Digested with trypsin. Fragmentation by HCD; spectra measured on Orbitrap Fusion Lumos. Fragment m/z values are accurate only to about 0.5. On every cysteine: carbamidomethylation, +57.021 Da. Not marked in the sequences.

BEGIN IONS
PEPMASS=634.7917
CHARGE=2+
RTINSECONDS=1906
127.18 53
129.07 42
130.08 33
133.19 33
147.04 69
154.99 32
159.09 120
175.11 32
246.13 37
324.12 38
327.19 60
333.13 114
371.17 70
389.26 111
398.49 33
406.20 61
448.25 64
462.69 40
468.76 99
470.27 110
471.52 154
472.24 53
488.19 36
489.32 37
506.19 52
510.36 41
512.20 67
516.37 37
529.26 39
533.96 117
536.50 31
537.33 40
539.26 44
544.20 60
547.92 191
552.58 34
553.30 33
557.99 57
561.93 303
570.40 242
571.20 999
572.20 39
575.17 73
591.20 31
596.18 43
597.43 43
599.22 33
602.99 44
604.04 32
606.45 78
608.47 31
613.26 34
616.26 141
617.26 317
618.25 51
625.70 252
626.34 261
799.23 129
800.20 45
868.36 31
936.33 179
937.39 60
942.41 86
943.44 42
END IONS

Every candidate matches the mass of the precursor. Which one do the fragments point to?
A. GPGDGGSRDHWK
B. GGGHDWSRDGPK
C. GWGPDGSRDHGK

A
Matched b and y ions stand at 14 for A, 4 for B and 5 for C.

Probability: 0.99
Peaks accounted for: b11²⁺ 561.93; parent-H2O²⁺ 625.70; b10 936.33; b9 799.23; imm(W) 159.09; y2 333.13; y3 470.27; b10²⁺ 468.76; y8 942.41; y1 147.04; b4 327.19; b10 iso1 937.39; b9 iso1 800.20; y1-H2O 129.07; y8 iso1 943.44; b2 154.99; y7-NH3 868.36